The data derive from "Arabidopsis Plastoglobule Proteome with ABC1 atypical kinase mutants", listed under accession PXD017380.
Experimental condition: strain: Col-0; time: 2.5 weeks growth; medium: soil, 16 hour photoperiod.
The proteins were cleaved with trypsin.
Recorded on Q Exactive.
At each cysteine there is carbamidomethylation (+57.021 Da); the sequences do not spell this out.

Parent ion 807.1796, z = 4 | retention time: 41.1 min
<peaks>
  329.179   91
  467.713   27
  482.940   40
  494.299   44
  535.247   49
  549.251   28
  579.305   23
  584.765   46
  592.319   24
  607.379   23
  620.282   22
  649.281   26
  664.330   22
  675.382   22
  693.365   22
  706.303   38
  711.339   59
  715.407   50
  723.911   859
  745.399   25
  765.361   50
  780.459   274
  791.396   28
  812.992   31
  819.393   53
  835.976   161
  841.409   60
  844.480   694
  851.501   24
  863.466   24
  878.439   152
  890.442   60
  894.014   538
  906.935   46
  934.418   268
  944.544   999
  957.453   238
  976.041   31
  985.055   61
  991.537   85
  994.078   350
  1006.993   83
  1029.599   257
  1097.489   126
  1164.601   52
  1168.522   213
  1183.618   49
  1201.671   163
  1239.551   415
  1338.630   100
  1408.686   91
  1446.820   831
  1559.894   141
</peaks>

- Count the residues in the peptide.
  Number of residues: 29.

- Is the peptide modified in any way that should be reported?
  Nope.

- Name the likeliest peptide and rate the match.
  1. FKEEDGIDYAAVTVQLPGGERVPFLFTVK, almost certain, 99%

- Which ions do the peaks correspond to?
  494.299  y4
607.379  y5 +L
851.501  y7 +PF
675.382  y12^2
1446.820  y13 +P
723.911  y13^2
482.940  y13^3
1559.894  y14 +L
780.459  y14^2
844.480  y15^2 +Q
894.014  y16^2 +V
944.544  y17^2 +T
994.078  y18^2 +V
1029.599  y19^2 +A
649.281  b5
706.303  b6 +G
819.393  b7 +I
934.418  b8 +D
467.713  b8^2
1097.489  b9 +Y
549.251  b9^2
1168.522  b10 +A
584.765  b10^2
1239.551  b11 +A
620.282  b11^2
1338.630  b12 +V
890.442  b16^2
715.407  y13-NH3^2
835.976  y15-NH3^2
985.055  y18-H2O^2
711.339  b13-H2O^2
791.396  a7

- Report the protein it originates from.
  Oxygen-evolving enhancer protein 1-1, chloroplastic (PSBO1, P23321), residues 188 to 216 (shared; other genes: 5).